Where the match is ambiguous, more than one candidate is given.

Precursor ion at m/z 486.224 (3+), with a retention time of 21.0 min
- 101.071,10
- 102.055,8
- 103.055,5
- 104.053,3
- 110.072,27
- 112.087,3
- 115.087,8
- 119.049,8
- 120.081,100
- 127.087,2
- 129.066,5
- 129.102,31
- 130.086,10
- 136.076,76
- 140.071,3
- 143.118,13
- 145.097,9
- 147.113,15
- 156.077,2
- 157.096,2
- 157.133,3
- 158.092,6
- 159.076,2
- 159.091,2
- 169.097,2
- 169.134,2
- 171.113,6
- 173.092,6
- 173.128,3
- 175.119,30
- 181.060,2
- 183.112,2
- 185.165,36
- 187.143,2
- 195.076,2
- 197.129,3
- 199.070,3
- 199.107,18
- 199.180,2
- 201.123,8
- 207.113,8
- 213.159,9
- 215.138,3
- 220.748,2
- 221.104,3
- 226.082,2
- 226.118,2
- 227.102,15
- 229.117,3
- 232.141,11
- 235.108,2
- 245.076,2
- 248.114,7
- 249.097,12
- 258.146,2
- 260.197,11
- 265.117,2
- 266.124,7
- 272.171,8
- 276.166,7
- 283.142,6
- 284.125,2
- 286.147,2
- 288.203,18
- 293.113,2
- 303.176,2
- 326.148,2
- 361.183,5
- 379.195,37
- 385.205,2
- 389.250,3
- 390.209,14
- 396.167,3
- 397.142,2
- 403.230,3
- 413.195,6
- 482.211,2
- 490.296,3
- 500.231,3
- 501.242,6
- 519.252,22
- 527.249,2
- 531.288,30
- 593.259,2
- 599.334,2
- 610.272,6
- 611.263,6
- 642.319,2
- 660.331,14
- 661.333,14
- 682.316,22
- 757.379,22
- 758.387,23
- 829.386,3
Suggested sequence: QHFSQFYENTR (high, 99%)
Modifications: none; Molecular formula: C65H89N19O20; Theoretical neutral mass: 1455.6531 Da; Share of listed intensity explained: 45%; Bond coverage: 9 of 10; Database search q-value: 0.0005; Neutral mass: 1455.650 Da; Order not fixed by the main ion series: Q1-H2
Explained peaks: 101.071 a1, 102.055 imm. E, 110.072 imm. H, 112.087 imm. R-17, 120.081 imm. F, 136.076 imm. Y, 158.092 y1-17, 175.119 y1, 207.113 int. FS-28, 235.108 int. FS, 248.114 b2-18, 249.097 b2-17, 265.117 int. YE-28, 266.124 b2, 276.166 y2, 293.113 int. YE, 390.209 y3, 396.167 b3-17, 413.195 b3, 482.211 b4-18, 500.231 b4, 501.242 y4-18, 519.252 y4, 610.272 b5-18, 611.263 b5-17, 682.316 y5, 829.386 y6

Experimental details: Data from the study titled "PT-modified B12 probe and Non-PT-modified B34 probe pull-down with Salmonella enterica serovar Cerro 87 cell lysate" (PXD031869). The material is from Salmonella enterica subsp. enterica serovar Cerro. Streptavidin bead pull-down with biotinylated DNA probes, SDS-PAGE, in-gel trypsin digestion, Strata X desalting, nano-LC C18 (44 min gradient), Q Exactive HCD MS/MS, Mascot search. Experimental condition: strain: Cerro 87; material: cell lysate pull-down; medium: LB; treatment: PT-modified DNA probe B12 pull-down. Protease used: trypsin. These spectra were measured on Q Exactive.